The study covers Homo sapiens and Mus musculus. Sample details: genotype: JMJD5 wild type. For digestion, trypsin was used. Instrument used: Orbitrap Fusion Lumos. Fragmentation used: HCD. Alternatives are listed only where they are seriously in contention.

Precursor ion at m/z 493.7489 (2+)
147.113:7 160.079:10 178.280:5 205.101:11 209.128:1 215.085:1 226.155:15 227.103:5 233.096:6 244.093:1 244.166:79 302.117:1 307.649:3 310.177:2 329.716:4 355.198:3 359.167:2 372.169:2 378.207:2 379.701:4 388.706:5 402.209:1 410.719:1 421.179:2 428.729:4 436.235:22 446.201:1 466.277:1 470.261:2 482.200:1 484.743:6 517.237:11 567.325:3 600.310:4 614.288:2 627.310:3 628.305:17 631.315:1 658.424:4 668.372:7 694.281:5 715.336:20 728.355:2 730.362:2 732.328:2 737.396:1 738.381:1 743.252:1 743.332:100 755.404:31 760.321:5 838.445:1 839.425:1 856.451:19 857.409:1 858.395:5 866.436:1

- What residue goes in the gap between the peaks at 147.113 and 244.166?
  Spacing 97.053 -> proline (P), residue mass 97.053.

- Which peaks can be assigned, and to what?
  743.332 [b7], 244.166 [y2], 436.235 [y8++], 715.336 [a7], 226.155 [y2-H2O], 517.237 [b5], 147.113 [y1], 484.743 [prec-H2O++], 227.103 [int PE], 307.649 [b6++], 355.198 [y3-H2O], 359.167 [b3], 470.261 [y4], 614.288 [b6], 372.169 [b7++], 402.209 [int SRSA], 446.201 [b4]

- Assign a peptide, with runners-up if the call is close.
  - DSRSAPEPK - very high, 99%

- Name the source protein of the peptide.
  Eukaryotic translation initiation factor 4B (EIF4B, P23588, Homo sapiens), residues 569 to 577 (not unique: other genes encoding it, 1).

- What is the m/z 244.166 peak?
  m/z 244.166, ion y2, the last 2 residues (PK), charge 1+.

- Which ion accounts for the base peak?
  m/z: 743.332 | Ion: b7 | Description: the first 7 residues (DSRSAPE), charge 1+

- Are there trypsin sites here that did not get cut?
  It contains 1, located after R3.